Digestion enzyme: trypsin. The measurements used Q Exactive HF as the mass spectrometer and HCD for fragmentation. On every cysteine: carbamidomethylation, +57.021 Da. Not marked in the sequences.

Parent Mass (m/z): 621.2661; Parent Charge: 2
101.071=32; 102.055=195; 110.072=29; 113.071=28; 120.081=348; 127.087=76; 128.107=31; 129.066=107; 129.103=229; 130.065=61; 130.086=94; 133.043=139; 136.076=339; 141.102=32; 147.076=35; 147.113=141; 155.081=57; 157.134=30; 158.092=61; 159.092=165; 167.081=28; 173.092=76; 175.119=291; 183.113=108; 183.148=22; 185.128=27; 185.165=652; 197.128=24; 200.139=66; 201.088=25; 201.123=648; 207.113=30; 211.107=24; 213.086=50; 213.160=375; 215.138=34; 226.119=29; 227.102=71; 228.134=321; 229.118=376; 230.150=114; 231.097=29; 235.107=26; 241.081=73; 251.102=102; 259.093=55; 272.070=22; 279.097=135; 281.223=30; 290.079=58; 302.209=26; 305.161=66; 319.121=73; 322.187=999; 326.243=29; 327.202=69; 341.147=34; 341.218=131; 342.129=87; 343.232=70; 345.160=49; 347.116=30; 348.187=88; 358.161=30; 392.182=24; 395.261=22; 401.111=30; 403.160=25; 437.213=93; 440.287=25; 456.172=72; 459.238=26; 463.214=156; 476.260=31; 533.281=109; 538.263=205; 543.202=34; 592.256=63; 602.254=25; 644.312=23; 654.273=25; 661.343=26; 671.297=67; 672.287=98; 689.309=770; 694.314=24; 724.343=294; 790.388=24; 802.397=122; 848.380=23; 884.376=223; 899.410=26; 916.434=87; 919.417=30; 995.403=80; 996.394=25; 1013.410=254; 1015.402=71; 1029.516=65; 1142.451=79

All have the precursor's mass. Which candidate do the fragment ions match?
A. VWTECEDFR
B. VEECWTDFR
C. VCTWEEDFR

Answer: B
Looking at matched b and y ions, we get 4 for A, 10 for B and 4 for C.

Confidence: 0.99
Peak assignments:
* 175.119 = y1
* 322.187 = y2
* 437.213 = y3
* 538.263 = y4
* 724.343 = y5
* 884.376 = y6
* 1013.410 = y7
* 1142.451 = y8
* 229.118 = b2
* 358.161 = b3
* 158.092 = y1-17
* 305.161 = y2-17
* 995.403 = y7-18
* 996.394 = y7-17
* 211.107 = b2-18
* 201.123 = a2
* 403.160 = internal WTD
* 102.055 = immonium E
* 120.081 = immonium F
* 133.043 = immonium C(cam)
* 159.092 = immonium W